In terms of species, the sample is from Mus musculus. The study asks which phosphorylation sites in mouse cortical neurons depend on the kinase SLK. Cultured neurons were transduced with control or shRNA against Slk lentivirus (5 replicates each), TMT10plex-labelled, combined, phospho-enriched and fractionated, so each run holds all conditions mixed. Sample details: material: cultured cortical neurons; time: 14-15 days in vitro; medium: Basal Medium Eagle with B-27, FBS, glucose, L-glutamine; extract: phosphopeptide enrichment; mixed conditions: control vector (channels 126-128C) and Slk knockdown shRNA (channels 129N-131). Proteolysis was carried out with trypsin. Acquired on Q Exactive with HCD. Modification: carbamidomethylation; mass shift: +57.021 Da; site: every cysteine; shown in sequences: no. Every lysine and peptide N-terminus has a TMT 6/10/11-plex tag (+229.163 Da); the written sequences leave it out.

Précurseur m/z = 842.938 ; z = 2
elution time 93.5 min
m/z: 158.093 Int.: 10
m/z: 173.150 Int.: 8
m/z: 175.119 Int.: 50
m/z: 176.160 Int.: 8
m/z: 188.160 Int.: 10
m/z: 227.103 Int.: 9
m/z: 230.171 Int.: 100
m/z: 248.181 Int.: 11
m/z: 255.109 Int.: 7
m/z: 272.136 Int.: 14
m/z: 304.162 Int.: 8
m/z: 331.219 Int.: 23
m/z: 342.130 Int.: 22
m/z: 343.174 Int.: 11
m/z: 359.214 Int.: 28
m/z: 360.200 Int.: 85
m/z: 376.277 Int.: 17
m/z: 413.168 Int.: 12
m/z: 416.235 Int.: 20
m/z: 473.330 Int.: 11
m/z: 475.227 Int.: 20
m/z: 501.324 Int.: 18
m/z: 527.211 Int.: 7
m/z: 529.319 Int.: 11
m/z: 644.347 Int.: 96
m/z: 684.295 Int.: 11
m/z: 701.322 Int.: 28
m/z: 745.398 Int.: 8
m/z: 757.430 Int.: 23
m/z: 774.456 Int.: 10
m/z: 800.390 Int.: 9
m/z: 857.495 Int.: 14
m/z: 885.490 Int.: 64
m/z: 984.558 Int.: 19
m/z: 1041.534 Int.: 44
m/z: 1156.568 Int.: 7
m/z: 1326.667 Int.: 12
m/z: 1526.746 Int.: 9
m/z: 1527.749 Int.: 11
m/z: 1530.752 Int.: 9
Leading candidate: EGLDLQVPEDANR
Match confidence: 99%
Lower-ranked matches: n/a
PTMs: only the fixed ones
Molecular formula: C68[13C]4H118N19[15N]O26
Bonds covered: 10 of 12
Protein match: Calsyntenin-1 (Clstn1, Q9EPL2)
Observed mass: 1683.861 Da
Explained peaks:
m/z: 158.093 Int.: 10 "y1-NH3"
m/z: 173.150 Int.: 8 "n/a"
m/z: 175.119 Int.: 50 "y1"
m/z: 176.160 Int.: 8 "n/a"
m/z: 188.160 Int.: 10 "n/a"
m/z: 227.103 Int.: 9 "internal-PE"
m/z: 230.171 Int.: 100 "intact tag"
m/z: 248.181 Int.: 11 "n/a"
m/z: 255.109 Int.: 7 "n/a"
m/z: 272.136 Int.: 14 "y2-NH3"
m/z: 304.162 Int.: 8 "n/a"
m/z: 331.219 Int.: 23 "a1"
m/z: 342.130 Int.: 22 "internal-PED"
m/z: 343.174 Int.: 11 "y3-NH3"
m/z: 359.214 Int.: 28 "b1"
m/z: 360.200 Int.: 85 "y3"
m/z: 376.277 Int.: 17 "n/a"
m/z: 413.168 Int.: 12 "internal-PEDA"
m/z: 416.235 Int.: 20 "b2"
m/z: 473.330 Int.: 11 "n/a"
m/z: 475.227 Int.: 20 "y4"
m/z: 501.324 Int.: 18 "a3"
m/z: 527.211 Int.: 7 "internal-PEDAN"
m/z: 529.319 Int.: 11 "b3"
m/z: 644.347 Int.: 96 "b4"
m/z: 684.295 Int.: 11 "y6-NH3"
m/z: 701.322 Int.: 28 "y6"
m/z: 745.398 Int.: 8 "n/a"
m/z: 757.430 Int.: 23 "b5"
m/z: 774.456 Int.: 10 "n/a"
m/z: 800.390 Int.: 9 "y7"
m/z: 857.495 Int.: 14 "a6"
m/z: 885.490 Int.: 64 "b6"
m/z: 984.558 Int.: 19 "b7"
m/z: 1041.534 Int.: 44 "y9"
m/z: 1156.568 Int.: 7 "y10"
m/z: 1326.667 Int.: 12 "y12"
m/z: 1526.746 Int.: 9 "n/a"
m/z: 1527.749 Int.: 11 "n/a"
m/z: 1530.752 Int.: 9 "n/a"